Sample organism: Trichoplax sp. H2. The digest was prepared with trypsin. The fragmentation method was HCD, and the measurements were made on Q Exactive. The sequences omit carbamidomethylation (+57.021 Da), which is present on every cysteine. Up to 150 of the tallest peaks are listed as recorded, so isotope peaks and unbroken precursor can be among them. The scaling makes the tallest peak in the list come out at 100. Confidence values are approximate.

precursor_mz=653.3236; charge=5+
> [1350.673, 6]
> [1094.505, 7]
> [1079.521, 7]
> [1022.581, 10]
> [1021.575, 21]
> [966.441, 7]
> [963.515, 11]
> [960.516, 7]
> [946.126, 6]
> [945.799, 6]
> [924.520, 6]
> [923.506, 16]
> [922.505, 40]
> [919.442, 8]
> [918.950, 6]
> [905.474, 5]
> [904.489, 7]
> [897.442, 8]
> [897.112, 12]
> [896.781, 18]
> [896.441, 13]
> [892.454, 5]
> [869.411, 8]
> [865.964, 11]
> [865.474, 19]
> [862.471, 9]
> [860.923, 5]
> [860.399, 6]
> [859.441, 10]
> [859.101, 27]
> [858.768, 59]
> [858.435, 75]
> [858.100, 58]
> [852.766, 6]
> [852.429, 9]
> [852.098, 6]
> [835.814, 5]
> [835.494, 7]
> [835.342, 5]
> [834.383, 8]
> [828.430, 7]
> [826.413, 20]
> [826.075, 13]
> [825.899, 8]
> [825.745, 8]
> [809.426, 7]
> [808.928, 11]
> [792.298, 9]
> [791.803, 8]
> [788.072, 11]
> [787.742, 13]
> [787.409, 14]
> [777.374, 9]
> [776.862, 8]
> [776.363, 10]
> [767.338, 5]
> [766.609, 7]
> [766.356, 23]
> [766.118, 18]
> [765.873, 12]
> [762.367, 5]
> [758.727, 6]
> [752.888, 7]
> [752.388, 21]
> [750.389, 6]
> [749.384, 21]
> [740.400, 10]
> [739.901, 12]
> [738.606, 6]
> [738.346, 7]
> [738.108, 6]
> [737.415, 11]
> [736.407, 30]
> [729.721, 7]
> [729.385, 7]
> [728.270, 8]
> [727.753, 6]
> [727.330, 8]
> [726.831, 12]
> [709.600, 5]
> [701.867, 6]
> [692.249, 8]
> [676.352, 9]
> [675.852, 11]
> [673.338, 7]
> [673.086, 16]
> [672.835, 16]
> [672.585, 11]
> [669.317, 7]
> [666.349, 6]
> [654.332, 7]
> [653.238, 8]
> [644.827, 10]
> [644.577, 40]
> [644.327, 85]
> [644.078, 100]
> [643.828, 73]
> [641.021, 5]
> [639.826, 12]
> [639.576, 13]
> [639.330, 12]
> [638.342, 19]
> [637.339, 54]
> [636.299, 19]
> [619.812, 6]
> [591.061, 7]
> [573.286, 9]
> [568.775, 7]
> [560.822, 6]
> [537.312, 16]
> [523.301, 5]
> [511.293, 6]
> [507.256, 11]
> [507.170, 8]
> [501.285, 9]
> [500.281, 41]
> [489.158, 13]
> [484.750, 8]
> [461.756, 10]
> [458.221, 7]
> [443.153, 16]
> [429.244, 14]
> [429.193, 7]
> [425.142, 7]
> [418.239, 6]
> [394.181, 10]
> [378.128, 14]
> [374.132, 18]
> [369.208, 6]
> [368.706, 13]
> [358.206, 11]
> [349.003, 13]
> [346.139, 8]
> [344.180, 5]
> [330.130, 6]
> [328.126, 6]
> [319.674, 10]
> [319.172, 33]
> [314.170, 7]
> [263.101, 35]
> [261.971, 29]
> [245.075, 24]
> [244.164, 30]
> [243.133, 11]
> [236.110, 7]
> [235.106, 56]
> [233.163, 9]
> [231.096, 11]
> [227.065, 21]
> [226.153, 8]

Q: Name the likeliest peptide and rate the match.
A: ALEDFDPDSSHELSLQKDDVVSVVHAANPK
Estimated confidence: very strong, 99%
Lower-ranked matches: none in contention

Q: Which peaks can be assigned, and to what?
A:
mz,ion
244.16,y2 +PK
358.21,y3 +N
429.24,y4 +A
500.28,y5 +A
637.34,y6 +H
319.17,y6^2+
736.41,y7 +V
368.71,y7^2+
418.24,y8^2+ +V
922.51,y9 +S
461.76,y9^2+
1021.58,y10 +V
511.29,y10^2+
560.82,y11^2+ +V
675.85,y13^2+ +DD
739.90,y14^2+ +K
960.52,y18^2+
729.39,y20^3+ +HE
787.41,y22^3+ +SS
825.75,y23^3+ +D
858.10,y24^3+ +P
896.44,y25^3+ +D
314.17,b3 +ALE
429.19,b4 +D
226.15,y2-H2O
904.49,y9-H2O
905.47,y9-NH3
330.13,internal DDV
378.13,internal DFD
394.18,internal HAAN
458.22,internal KDDV
507.17,internal EDFD
319.67,y6^2+ 13C
369.21,y7^2+ 13C
501.29,y5 13C
638.34,y6 13C
676.35,y13^2+ 13C
729.72,y20^3+ 13C
737.42,y7 13C
740.40,y14^2+ 13C
787.74,y22^3+ 13C
788.07,y22^3+ 13C2
826.08,y23^3+ 13C
826.41,y23^3+ 13C2
858.44,y24^3+ 13C
858.77,y24^3+ 13C2
859.10,y24^3+ 13C3
896.78,y25^3+ 13C
897.11,y25^3+ 13C2
897.44,y25^3+ 13C3
923.51,y9 13C
1022.58,y10 13C
Likely interfering peptide: ASQQIMHSLTLLETCVK, 3+, precursor 653.67. Ions: y4 507.26, y5 636.30, y6 749.38, y8 963.52